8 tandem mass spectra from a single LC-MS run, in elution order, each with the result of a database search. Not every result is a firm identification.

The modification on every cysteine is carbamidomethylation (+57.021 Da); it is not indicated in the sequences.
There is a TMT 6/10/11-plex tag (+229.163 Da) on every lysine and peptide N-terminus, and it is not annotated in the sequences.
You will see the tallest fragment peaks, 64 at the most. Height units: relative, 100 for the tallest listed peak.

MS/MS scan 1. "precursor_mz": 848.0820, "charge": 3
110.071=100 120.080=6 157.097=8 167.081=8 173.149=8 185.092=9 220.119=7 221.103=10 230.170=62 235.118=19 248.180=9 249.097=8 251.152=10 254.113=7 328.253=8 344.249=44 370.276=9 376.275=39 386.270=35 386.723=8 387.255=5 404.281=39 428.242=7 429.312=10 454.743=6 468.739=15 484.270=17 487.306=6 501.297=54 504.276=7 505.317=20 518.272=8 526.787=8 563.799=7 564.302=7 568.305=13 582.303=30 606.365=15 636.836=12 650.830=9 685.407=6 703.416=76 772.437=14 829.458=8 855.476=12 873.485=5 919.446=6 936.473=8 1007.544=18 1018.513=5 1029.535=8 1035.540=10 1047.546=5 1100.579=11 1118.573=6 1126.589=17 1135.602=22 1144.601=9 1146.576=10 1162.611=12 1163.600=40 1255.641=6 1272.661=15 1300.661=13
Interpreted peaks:
ion	m/z
y1	376.275
y2	505.317
y3	606.365
y4	703.416
b1	386.270
b8	1162.611
y2-18	487.306
y4-18	685.407
y5-98	772.437
y5-98^2+	386.723
y6-98	873.485
y8-98	1047.546
b8-18	1144.601
immonium H	110.071
immonium F	120.080
cleaved tag	230.170
Candidate peptides:
1. RNSNFSVQHPSSTS(ph)PTEK via the M+1 peak (tentative, 60%)
2. RN(deam)S(ph)NFSVQHPSSTSPTEK (speculative, 30%)

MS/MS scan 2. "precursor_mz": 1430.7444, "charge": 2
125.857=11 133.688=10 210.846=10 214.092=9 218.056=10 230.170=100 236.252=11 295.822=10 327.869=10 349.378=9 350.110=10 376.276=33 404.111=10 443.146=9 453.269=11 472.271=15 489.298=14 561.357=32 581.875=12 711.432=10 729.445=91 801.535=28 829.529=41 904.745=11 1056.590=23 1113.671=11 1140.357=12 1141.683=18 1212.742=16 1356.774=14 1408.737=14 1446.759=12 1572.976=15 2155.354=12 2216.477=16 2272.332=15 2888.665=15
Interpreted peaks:
ion	m/z
y1	376.276
y3	561.357
y5	729.445
y8	1056.590
b2	472.271
b3	829.529
b6	1141.683
a3	801.535
a6	1113.671
cleaved tag	230.170
Candidate peptides:
1. NQKPSQVN(deam)GAPGS(ph)PTEPAGQK (tentative, 50%)
2. NQKPSQVNGAPGS(ph)PTEPAGQK via the M+1 peak (speculative, 35%)
The 1 Da shift has two readings: isotope or deamidation.

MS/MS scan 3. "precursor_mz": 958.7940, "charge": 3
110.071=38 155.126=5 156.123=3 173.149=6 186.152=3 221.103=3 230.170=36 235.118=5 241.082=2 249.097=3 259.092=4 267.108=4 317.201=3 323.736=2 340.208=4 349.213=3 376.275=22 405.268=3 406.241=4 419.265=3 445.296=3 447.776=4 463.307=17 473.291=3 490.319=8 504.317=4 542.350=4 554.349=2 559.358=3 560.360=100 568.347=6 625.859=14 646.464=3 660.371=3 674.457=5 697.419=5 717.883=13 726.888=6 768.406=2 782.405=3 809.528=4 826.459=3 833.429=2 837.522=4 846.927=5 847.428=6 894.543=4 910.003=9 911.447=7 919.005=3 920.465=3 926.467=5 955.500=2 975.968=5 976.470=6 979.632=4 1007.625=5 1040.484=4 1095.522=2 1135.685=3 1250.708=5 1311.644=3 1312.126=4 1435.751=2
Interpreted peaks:
ion	m/z
y1	376.275
y2	463.307
y3	560.360
y4	697.419
y4^2+	349.213
y5	826.459
y6	955.500
b1	317.201
b2	674.457
b3	837.522
b3^2+	419.265
b4	894.543
b4^2+	447.776
b5	1007.625
b5^2+	504.317
b6	1135.685
b6^2+	568.347
b7	1250.708
b7^2+	625.859
y2-18	445.296
y3-18	542.350
y4-18^2+	340.208
b8-98^2+	660.371
b9-98^2+	717.883
b10-98^2+	782.405
b11-98^2+	846.927
b12-98^2+	911.447
b13-98^2+	975.968
b14-98^2+	1040.484
a2	646.464
a3	809.528
a5	979.632
int HP	235.118
int EE-18	241.082
int EH-18	249.097
int EE	259.092
int EH	267.108
immonium H	110.071
cleaved tag	230.170
b11-98^2+ 13C	847.428
b13-98^2+ 13C	976.470
Candidate peptides:
1. SKYGLQDS(ph)DEEEEEHPSK (firm, 99%)
Monoisotopic mass: 2873.3577 Da | Stretches of unproven order: S8-E12

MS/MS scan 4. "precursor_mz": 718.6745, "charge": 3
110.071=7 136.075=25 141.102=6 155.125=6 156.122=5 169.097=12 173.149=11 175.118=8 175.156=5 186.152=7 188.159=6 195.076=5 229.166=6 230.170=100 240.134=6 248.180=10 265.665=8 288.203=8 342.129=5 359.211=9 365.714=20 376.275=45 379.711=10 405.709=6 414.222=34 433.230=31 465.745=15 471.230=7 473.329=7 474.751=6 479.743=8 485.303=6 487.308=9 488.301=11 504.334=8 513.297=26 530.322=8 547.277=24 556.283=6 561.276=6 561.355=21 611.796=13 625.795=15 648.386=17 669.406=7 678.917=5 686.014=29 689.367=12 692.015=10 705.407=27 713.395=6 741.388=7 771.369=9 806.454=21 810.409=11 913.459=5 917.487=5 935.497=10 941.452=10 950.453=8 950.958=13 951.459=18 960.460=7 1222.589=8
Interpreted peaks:
ion	m/z
y1	376.275
y2	504.334
y3	561.355
y4	648.386
y5	705.407
y6	806.454
y7	935.497
b3	530.322
b3^2+	265.665
b5^2+	379.711
y2-17	487.308
y7-18	917.487
b3-17	513.297
b5-17	741.388
b6-98^2+	414.222
b7-98^2+	479.743
b8-98^2+	561.276
b9-98^2+	625.795
p-98^3+	686.014
immonium Y	136.075
cleaved tag	230.170
Candidate peptides:
1. GSRPMS(ph)MYETGSGQK (firm, 99%)
Monoisotopic mass: 2153.0052 Da | Stretches of unproven order: G1-R3, P4-M5, S6-Y8

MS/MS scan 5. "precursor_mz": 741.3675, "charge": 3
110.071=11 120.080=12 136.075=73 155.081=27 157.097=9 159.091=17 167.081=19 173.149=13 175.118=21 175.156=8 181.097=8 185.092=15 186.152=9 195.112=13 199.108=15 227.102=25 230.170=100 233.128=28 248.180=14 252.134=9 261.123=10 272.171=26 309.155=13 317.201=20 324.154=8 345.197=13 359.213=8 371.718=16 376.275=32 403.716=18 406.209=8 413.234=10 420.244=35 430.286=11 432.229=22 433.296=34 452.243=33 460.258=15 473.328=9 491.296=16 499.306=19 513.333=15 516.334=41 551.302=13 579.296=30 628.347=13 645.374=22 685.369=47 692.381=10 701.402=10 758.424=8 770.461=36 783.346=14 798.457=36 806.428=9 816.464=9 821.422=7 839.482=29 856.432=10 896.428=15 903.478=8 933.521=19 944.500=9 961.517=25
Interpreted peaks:
ion	m/z
y1	376.275
y2	433.296
y5	806.428
y5^2+	403.716
y6	903.478
y6^2+	452.243
b1	317.201
b2	430.286
b5	783.346
b6	896.428
y3-64	516.334
y4-64	645.374
y5-64^2+	371.718
y6-64	839.482
y6-64^2+	420.244
b3-98	499.306
b4-98	628.347
b5-98	685.369
b6-98	798.457
b7-98	961.517
int PPE	324.154
immonium Y	136.075
cleaved tag	230.170
Candidate peptides:
1. SLS(ph)EGLYPYPPEM(ox)GK (firm, 99%)
Monoisotopic mass: 2221.0784 Da | Stretches of unproven order: S3-G5, Y7-Y9, P11-M13

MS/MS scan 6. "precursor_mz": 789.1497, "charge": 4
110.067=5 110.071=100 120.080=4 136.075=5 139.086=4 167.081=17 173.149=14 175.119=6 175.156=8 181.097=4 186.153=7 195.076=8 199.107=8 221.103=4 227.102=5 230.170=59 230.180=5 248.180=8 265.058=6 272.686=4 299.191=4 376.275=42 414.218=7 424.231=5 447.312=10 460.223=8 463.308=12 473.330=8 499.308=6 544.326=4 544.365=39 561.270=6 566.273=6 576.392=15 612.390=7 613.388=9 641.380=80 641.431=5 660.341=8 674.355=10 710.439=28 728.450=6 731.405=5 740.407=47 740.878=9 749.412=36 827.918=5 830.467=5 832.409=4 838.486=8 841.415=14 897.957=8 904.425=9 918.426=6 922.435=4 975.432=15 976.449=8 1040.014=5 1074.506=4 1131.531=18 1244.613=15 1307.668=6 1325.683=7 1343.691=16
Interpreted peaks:
ion	m/z
y1	376.275
y2	447.312
y3	544.365
y3^2+	272.686
b2	460.223
b3	561.270
b4	674.355
b6	918.426
b8	1074.506
b9	1131.531
b10	1244.613
b11	1343.691
b12^2+	740.878
b14^2+	841.415
b15^2+	897.957
y4-98	613.388
y5-98	710.439
b11-18	1325.683
b14-18^2+	832.409
b18-17^2+	1040.014
int PS(ph)	265.058
immonium H	110.071
cleaved tag	230.170
Candidate peptides:
1. DDTLDEGVGLVHSNIATEHIPS(ph)PAK (fair, 80%)
2. DDTLDEGVGLVHSNIAT(ph)EHIPSPAK (speculative, 20%)
Positional isomers that this scan does not fully resolve.

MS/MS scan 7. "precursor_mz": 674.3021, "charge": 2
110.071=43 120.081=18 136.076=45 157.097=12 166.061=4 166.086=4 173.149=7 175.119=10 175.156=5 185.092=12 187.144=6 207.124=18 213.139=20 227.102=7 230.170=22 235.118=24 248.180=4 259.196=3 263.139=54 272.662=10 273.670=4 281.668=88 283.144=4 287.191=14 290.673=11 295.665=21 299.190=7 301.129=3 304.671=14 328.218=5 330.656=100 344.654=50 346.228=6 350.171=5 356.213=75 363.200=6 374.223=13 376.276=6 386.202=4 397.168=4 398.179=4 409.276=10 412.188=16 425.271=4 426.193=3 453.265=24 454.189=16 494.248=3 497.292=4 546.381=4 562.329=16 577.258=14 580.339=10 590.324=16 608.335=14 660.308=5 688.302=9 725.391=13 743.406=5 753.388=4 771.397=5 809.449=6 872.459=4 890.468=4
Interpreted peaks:
ion	m/z
y1	166.086
y2	263.139
y3	350.171
y5	660.308
b1	287.191
b2	454.189
b4	688.302
b4^2+	344.654
b2-98	356.213
b3-98	453.265
b4-98	590.324
b4-98^2+	295.665
b5-98	753.388
b7-98^2+	494.248
a1	259.196
int SP-28	157.097
int SP	185.092
int PH-28	207.124
int PH	235.118
int HY	301.129
int PHY	398.179
immonium H	110.071
immonium F	120.081
immonium Y	136.076
cleaved tag	230.170
Candidate peptides:
1. GS(ph)PHYFSPF (good, 95%)
Monoisotopic mass: 1346.5899 Da | Stretches of unproven order: P3-H4, Y5-F6

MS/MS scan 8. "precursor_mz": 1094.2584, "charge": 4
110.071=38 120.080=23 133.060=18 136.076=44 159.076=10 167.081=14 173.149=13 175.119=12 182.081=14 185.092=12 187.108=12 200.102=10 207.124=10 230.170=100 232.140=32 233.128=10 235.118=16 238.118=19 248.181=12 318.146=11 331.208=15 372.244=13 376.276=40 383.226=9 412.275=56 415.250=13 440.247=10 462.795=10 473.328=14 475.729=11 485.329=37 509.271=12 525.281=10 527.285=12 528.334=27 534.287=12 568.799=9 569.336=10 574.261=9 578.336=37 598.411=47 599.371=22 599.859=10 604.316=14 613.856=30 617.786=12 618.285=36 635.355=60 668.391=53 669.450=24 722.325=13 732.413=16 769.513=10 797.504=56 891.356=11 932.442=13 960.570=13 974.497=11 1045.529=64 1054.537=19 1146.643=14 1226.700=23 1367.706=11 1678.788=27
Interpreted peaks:
ion	m/z
y1	376.276
y3	578.336
y4	635.355
b2	372.244
b3	485.329
b4	598.411
b5	669.450
b6	797.504
b7	960.570
b9	1146.643
a6	769.513
immonium Y	136.076
cleaved tag	230.170
Candidate peptides:
1. AALLAQYADVTDEEDEADEKDDS(ph)GATTM(ox)NIGSDK via the M+2 peak (speculative, 25%)
2. AALLAQYADVT(ph)DEEDEADEKDDSGATTM(ox)NIGSDK via the M+2 peak (speculative, 25%)
3. AALLAQYADVTDEEDEADEKDDSGAT(ph)TM(ox)NIGSDK via the M+2 peak (speculative, 20%)
4. AALLAQYADVTDEEDEADEKDDSGATT(ph)M(ox)NIGSDK via the M+2 peak (speculative, 15%)
Positional isomers that this scan does not fully resolve.

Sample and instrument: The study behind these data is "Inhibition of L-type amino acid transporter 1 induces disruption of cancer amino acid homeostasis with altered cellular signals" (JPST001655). The sample was sourced from Homo sapiens. The sample: material: biliary tract cancer cells; strain: KKU-100; time: 15 min; extract: Fe(III)-IMAC phosphopeptide enrichment. Enzyme used for proteolysis: trypsin. Instrument used: Q Exactive.